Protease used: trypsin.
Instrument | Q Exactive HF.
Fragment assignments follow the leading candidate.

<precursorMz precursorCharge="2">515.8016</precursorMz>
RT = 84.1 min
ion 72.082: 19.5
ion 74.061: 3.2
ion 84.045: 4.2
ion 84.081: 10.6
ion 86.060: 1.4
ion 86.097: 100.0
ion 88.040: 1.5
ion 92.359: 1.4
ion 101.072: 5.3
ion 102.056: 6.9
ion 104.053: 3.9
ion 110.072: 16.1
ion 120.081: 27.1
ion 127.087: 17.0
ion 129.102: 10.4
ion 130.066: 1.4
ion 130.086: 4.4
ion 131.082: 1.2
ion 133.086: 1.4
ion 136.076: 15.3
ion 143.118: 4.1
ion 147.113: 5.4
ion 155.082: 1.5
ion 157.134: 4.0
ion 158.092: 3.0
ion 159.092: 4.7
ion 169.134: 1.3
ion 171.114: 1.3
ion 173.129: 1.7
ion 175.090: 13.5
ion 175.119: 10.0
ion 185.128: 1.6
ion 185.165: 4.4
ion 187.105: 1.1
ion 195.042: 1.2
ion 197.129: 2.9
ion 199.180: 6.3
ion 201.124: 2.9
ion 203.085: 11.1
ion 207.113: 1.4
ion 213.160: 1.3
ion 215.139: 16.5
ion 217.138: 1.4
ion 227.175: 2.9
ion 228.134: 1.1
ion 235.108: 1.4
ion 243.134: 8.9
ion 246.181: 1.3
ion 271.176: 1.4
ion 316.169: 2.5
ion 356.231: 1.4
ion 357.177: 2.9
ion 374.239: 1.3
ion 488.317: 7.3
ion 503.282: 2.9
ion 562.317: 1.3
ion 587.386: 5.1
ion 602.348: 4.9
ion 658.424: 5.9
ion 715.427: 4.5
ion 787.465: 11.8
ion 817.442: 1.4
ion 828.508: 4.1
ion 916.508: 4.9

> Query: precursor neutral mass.
1029.589 Da [(m/z − 1.00728) × 2].

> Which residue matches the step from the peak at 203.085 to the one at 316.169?
The interval measures 113.084 and matches leucine or isoleucine (L/I), residue mass 113.084.

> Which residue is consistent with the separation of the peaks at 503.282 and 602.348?
A difference of 99.066 is observed; it matches valine (V), residue mass 99.068.

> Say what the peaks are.
147.113 → y1+
246.181 → y2+
374.239 → y3+
503.282 → y4+
602.348 → y5+
715.427 → y6+
828.508 → y7+
203.085 → b2+
316.169 → b3+
129.102 → y1-H2O+
130.086 → y1-NH3+
356.231 → y3-H2O+
175.090 → a2+
185.165 → internal-LV-CO
199.180 → internal-LL-CO
213.160 → internal-LV
227.175 → internal-LL
228.134 → internal-QV
357.177 → internal-VEQ
72.082 → immonium V
84.045 → immonium E-H2O
84.081 → immonium K-NH3
86.097 → immonium L/I
101.072 → immonium Q
102.056 → immonium E
104.053 → immonium M

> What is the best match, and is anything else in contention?
AMLLVEQVK, high, 99%
Looks chimeric with: IEEAVSLLR (2+), giving y1+ 175.119, b2+ 243.134, y4+ 488.317, y5+ 587.386, y6+ 658.424, y7+ 787.465, y8+ 916.508